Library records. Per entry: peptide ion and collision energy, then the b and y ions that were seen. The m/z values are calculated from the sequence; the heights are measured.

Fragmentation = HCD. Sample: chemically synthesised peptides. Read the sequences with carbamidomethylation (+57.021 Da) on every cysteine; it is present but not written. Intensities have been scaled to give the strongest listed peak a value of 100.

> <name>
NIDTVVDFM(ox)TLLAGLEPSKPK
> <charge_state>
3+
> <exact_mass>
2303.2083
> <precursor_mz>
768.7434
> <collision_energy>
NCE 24
# mass/charge	Height	Ion
228.134	30	b2
244.166	11	y2
343.161	8	b3
444.209	8	b4
543.277	3	b5
556.345	8	y5
576.853	3	y11(2+)
757.373	4	b7
774.429	5	y14(2+)
831.942	12	y15(2+)
855.493	6	y8
881.476	41	y16(2+)
926.531	4	y9
931.011	20	y17(2+)
981.534	25	y18(2+)
1031.032	11	b19(2+)
1039.048	100	y19(2+)
1095.590	10	y20(2+)
END

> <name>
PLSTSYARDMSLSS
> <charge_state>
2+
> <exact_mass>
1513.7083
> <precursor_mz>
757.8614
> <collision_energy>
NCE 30
# mass/charge	Height	Ion
106.050	4	y1
193.082	27	y2
211.144	66	b2
298.176	29	b3
306.166	3	y3
393.198	1	y4
399.224	5	b4
438.732	1	b8(2+)
486.256	3	b5
496.246	8	b9(2+)
561.766	6	b10(2+)
605.282	26	b11(2+)
649.319	1	b6
661.824	7	b12(2+)
705.340	9	b13(2+)
795.367	7	y7
866.404	15	y8
876.457	3	b8
991.484	6	b9
1029.467	19	y9
1116.499	27	y10
1122.525	7	b10
1209.557	17	b11
1217.547	24	y11
1304.579	100	y12
1322.641	12	b12
1417.663	20	y13
END

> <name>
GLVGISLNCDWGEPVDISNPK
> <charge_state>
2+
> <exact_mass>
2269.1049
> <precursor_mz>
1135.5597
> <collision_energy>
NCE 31
# mass/charge	Height	Ion
147.113	8	y1
171.113	12	b2
244.166	33	y2
270.181	15	b3
327.203	40	b4
358.208	16	y3
445.241	38	y4
527.319	9	b6
558.325	29	y5
673.352	24	y6
869.473	100	y8
998.515	10	y9
1055.537	41	y10
1241.616	21	y11
1356.643	21	y12
1516.674	16	y13
1630.717	23	y14
1830.833	12	y16
END

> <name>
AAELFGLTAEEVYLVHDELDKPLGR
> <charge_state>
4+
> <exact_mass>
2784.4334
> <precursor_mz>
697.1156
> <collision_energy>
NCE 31
# mass/charge	Height	Ion
143.081	70	b2
175.119	5	y1
272.124	100	b3
385.208	37	b4
442.277	25	y4
521.780	7	y9(2+)
532.277	5	b5
551.970	5	y14(3+)
570.372	29	y5
590.309	31	y10(2+)
637.999	6	y16(3+)
639.844	20	y11(2+)
661.678	6	y17(3+)
695.360	38	y18(3+)
696.386	42	y12(2+)
733.055	13	y19(3+)
752.062	17	y20(3+)
777.917	86	y13(2+)
801.085	23	y21(3+)
827.452	46	y14(2+)
891.973	55	y15(2+)
927.526	6	y8
956.494	64	y16(2+)
992.013	73	y17(2+)
1042.537	80	y18(2+)
1042.553	80	y9
1099.079	6	y19(2+)
1127.589	32	y20(2+)
1179.612	18	y10
1231.620	5	b12
END

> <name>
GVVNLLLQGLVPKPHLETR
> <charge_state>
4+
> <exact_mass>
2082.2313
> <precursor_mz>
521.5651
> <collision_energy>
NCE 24
# mass/charge	Height	Ion
157.097	53	b2
256.166	21	b3
259.650	1	y4(2+)
276.167	7	y2
326.522	2	y8(3+)
359.545	3	y9(3+)
370.208	5	b4
376.706	5	y6(2+)
397.240	1	y10(3+)
405.209	2	y3
416.247	4	y11(3+)
440.754	2	y7(2+)
458.933	21	y12(3+)
483.293	16	b5
489.280	65	y8(2+)
496.628	45	y13(3+)
518.293	2	y4
534.323	51	y14(3+)
538.814	31	y9(2+)
572.017	48	y15(3+)
595.356	11	y10(2+)
596.377	7	b6
610.032	70	y16(3+)
623.867	100	y11(2+)
637.047	3	b18(3+)
643.054	93	y17(3+)
655.352	1	y5
687.896	71	y12(2+)
709.461	3	b7
744.438	89	y13(2+)
752.405	12	y6
800.980	66	y14(2+)
840.022	1	b16(2+)
857.522	23	y15(2+)
894.541	3	b9
914.544	6	y16(2+)
977.553	11	y8
1007.625	2	b10
1076.621	1	y9
END

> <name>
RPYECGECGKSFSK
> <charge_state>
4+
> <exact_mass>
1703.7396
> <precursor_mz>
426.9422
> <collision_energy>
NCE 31
# mass/charge	Height	Ion
147.113	43	y1
234.145	24	y2
254.161	100	b2
273.637	4	b4(2+)
381.213	8	y3
407.200	27	y7(2+)
417.224	85	b3
468.245	36	y4
471.721	4	y8(2+)
500.232	60	y9(2+)
546.267	44	b4
580.247	41	y10(2+)
596.340	4	y5
619.258	3	b10(2+)
653.362	24	y6
813.392	25	y7
942.435	5	y8
999.456	6	y9
END

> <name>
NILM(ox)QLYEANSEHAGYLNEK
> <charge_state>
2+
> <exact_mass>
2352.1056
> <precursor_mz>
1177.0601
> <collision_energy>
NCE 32
# mass/charge	Height	Ion
228.134	100	b2
341.218	69	b3
390.198	57	y3
503.282	37	y4
723.367	45	y6
729.396	33	b6
794.404	60	y7
931.463	19	y8
1060.506	26	y9
1261.581	32	y11
1332.618	36	y12
1461.661	36	y13
1624.724	31	y14
1737.808	18	y15
END

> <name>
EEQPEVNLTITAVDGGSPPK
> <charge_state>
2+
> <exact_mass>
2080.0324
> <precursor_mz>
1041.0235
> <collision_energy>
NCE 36
# mass/charge	Height	Ion
147.113	3	y1
244.166	22	y2
259.092	5	b2
341.218	100	y3
387.151	7	b3
428.250	10	y4
485.272	3	y5
542.293	25	y6
613.246	1	b5
657.320	10	y7
712.315	2	b6
756.389	8	y8
827.426	9	y9
928.473	20	y10
1041.557	11	y11
1142.605	18	y12
1255.689	6	y13
1369.732	9	y14
1468.801	3	y15
1694.896	3	y17
END